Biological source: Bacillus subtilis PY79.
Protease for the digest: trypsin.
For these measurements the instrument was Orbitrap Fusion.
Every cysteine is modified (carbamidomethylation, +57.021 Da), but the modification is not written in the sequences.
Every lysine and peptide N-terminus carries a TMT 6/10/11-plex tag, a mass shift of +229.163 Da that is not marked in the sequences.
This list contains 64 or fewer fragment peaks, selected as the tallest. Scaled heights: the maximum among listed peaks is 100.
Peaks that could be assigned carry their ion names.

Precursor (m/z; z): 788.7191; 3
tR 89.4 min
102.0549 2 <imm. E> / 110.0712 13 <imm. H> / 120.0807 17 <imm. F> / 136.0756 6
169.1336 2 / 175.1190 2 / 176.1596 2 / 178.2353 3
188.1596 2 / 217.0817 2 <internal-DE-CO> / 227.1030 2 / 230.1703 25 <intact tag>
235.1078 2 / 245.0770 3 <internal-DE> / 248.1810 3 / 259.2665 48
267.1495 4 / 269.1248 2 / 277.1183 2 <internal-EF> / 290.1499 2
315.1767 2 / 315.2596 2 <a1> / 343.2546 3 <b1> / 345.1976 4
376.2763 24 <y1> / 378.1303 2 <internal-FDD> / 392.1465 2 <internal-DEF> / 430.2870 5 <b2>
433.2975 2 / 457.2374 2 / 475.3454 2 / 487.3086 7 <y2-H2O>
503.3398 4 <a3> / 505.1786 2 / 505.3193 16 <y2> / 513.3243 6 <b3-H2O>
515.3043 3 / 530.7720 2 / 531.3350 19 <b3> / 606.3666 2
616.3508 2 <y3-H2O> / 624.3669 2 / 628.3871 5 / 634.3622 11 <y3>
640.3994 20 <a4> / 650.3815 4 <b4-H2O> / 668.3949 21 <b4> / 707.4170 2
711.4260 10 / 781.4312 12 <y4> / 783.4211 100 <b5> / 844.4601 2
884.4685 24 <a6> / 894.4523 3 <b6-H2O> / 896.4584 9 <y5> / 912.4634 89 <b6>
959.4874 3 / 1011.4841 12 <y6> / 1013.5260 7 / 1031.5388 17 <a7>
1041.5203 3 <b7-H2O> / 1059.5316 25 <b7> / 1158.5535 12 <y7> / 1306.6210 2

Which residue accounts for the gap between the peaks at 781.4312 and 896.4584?
That is a gap of 115.0272, so it matches aspartate (D) (residue mass 115.0269).

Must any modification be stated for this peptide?
Negative.

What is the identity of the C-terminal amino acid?
K = lysine.

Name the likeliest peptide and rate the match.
{"LSTHDEFFFDDFEEK": 0.99}

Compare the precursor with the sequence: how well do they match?
The calculated m/z equals 788.7194; accordingly, the error equals -0.4 ppm.

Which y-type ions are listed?
y1, y2, y3, y4, y5, y6 and y7.

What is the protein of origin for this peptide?
Oligoribonuclease NrnB (nrnB, O31824), residues 180 to 194.